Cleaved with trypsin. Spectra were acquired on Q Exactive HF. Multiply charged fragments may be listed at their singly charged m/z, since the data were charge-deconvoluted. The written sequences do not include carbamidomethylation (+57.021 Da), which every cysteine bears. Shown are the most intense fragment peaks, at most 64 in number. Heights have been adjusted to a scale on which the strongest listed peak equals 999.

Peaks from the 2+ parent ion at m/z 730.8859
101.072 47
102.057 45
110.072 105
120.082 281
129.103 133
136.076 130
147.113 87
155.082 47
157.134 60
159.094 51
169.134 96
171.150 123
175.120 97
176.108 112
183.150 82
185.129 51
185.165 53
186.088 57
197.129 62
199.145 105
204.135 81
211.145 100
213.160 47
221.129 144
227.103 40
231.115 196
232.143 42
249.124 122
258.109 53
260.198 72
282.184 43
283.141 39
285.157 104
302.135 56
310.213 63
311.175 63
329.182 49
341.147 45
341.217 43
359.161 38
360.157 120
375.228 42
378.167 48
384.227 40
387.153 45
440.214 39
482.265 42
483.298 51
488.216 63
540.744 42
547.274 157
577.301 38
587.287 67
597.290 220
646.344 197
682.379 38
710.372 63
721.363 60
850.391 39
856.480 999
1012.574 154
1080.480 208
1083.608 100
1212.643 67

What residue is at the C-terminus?
Lysine (K).

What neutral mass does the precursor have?
Applying (m/z − 1.00728) × 2 yields 1459.757 Da.

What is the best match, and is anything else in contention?
FTEAGVPIVGDDIK
Confidence: firm
Not ruled out: none

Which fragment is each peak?
856.48  y8
120.08  immonium F
597.29  internal-PIVGDD
646.34  y6
231.12  b2-H2O
547.27  y5
1012.57  y10
221.13  a2
129.10  y1-H2O
249.12  b2
360.16  b3-H2O
1083.61  y11
211.15  internal-PI
169.13  internal-VP-CO
147.11  y1
183.15  internal-PI-CO
260.20  y2
587.29  b6-H2O
1212.64  y12
310.21  internal-VPI
488.22  b5-H2O
197.13  internal-VP
302.14  internal-TEA
185.17  internal-IV-CO
258.11  internal-EAG
378.17  b3
213.16  internal-IV
387.15  internal-VGDD
375.23  y3
482.27  internal-PIVGD

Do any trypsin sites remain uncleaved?
No missed cleavages.

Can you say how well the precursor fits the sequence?
From the calculated m/z, 730.8852, an error of +0.9 ppm follows.

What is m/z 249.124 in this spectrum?
That peak, m/z 249.124, is b2: the first 2 residues (FT), charge 1+.